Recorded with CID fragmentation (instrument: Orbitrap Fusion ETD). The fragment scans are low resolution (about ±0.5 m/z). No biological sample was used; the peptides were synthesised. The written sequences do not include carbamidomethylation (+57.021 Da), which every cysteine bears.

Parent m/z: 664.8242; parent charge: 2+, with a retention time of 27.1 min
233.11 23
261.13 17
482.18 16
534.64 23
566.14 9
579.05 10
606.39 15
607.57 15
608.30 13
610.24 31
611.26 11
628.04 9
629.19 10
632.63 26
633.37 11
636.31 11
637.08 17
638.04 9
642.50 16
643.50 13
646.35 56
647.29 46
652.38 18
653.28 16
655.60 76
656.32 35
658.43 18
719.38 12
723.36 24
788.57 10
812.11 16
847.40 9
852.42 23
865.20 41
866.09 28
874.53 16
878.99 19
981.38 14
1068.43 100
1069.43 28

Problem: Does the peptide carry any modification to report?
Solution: Yes. On the peptide: oxidation on M8.

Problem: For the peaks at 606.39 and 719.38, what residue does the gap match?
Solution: The residue mass of leucine or isoleucine (L/I) is 113.08, which matches the gap of 112.99.

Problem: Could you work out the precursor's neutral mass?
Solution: Neutral mass: 1327.634 Da; formula: (m/z − 1.00728) × 2.

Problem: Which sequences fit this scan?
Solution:
1. FISEEIQM[+15.9949]STK: high, 99%

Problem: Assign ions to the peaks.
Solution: 233.11 = a2, 261.13 = b2, 482.18 = y4, 534.64 = y9^2, 606.39 = b5, 610.24 = y5, 611.26 = y5 iso1, 655.60 = precursor-18^2, 719.38 = b6, 723.36 = y6, 847.40 = b7, 852.42 = y7, 981.38 = y8, 1068.43 = y9, 1069.43 = y9 iso1

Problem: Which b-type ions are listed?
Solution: b2, b5, b6 and b7.

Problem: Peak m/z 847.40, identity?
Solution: Ion b7 is the peak at m/z 847.40: the first 7 residues (FISEEIQ), charge 1+.

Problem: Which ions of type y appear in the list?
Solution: y4, y5, y6, y7, y8 and y9.

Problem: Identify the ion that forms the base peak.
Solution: m/z 1068.43 corresponds to y9, i.e. the last 9 residues (SEEIQMSTK), charge 1+.